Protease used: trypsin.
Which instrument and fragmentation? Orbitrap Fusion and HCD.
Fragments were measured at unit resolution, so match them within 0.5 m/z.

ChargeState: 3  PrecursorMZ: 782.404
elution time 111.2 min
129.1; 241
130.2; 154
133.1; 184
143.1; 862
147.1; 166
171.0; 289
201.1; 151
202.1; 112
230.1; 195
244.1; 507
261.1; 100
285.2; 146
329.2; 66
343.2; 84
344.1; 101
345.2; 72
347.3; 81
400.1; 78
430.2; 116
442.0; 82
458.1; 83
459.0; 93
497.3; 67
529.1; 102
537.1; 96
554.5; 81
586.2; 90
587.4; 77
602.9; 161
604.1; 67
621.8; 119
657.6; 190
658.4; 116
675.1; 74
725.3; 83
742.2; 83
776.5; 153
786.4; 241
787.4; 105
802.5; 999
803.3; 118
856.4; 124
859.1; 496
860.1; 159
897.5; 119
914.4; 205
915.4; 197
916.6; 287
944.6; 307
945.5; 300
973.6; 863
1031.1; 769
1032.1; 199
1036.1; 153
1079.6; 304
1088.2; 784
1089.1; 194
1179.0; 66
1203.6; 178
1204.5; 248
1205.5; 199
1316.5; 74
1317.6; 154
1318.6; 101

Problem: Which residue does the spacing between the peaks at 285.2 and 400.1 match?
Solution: Gap: 114.9 | Match: aspartate (D) | Residue mass: 115.0

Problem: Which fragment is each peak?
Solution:
y1 +K 147.1
y3 +SI 347.3
y13²⁺ 802.5
y14²⁺ +L 859.1
y15²⁺ +D 916.6
y16²⁺ +G 944.6
y17²⁺ +G 973.6
y18²⁺ +D 1031.1
y19²⁺ +N 1088.2
b2 +GI 171.0
b3 +N 285.2
b4 +D 400.1
b8 742.2
y1-H2O 129.1
y3-H2O 329.2
b8-NH3 725.3
a2 143.1
p-H2O³⁺ 776.5

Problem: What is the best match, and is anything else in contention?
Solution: GINDGGDLPEELLRNLYESIK - 99%

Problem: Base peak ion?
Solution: Identity of m/z 802.5: y13²⁺ - the last 13 residues (PEELLRNLYESIK), charge 2+.

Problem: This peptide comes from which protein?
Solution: Cytohesin-1 (Cyth1, Q9QX11), residues 220 to 240 (other genes whose proteins hold it: 1).

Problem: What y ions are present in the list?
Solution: y1, y3, y13, y14, y15, y16, y17, y18 and y19.